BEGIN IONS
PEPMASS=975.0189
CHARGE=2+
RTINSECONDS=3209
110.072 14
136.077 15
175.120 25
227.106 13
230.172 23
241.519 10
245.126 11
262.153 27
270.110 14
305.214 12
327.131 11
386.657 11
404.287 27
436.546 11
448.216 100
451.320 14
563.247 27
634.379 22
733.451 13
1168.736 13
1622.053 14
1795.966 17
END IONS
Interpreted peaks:
175.120,y1 +R
262.153,y2 +S
448.216,y4 +GE
563.247,y5 +D
404.287,b1 +[+304.2071]-V
634.379,b3 +ET
733.451,b4 +V
245.126,y2-17
136.077,Imm-Y
305.214,tag ion
Assignment: [+304.2071]-VETVYTYLLDGESR
Confidence in the match: high, 99%
Elemental formula: C81[13C]7H138N18[15N]2O29 | Monoisotopic mass: 1948.0114 Da | Error: +6.1 ppm | Bonds covered: 7 of 13 | Neutral mass: 1948.023 Da | Order not shown by the fragments: E2-T3, Y5-L9, G11-E12

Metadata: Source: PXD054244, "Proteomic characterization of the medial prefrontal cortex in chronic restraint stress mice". This sample is of Mus musculus origin. Digestion was done with trypsin. The instrument was Orbitrap Fusion Lumos.